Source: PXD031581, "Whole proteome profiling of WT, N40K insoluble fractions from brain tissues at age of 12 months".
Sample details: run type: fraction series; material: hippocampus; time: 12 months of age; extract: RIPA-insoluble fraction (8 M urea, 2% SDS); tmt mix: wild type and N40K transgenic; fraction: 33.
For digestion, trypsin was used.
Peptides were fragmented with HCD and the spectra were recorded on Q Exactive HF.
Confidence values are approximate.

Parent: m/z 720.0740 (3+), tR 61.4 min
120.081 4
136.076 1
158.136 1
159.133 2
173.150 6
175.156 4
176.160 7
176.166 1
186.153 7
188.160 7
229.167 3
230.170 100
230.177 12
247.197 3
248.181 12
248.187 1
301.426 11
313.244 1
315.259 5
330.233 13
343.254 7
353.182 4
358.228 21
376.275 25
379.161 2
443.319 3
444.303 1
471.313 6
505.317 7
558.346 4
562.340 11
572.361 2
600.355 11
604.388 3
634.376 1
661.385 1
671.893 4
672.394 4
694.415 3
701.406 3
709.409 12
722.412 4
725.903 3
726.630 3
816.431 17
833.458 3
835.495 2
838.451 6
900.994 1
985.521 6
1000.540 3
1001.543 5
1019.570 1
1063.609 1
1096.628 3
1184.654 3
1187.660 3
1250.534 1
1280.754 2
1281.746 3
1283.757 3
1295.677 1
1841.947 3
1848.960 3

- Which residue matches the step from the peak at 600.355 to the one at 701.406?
  The residue matching the gap of 101.051 is threonine (T), residue mass 101.048.

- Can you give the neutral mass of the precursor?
  Neutral mass: 2157.200 Da; formula: (m/z − 1.00728) × 3.

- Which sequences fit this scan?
  (+229.16)-QLETDK(+229.16)FEFGEK(+229.16)
Est. probability: 99%
Other contenders: n/a

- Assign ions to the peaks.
  y1 at 376.275, y2 at 505.317, y3 at 562.340, y4 at 709.409, y5 at 838.451, y6 at 985.521, y7²⁺ at 671.893, y11²⁺ at 900.994, b1 at 358.228, b2 at 471.313, b3 at 600.355, b4 at 701.406, b5 at 816.431, a1 at 330.233, a2 at 443.319, a3 at 572.361, K(+229.16)FE internal at 634.376, F immonium at 120.081, tag ion at 230.170, y7²⁺ M+1 at 672.394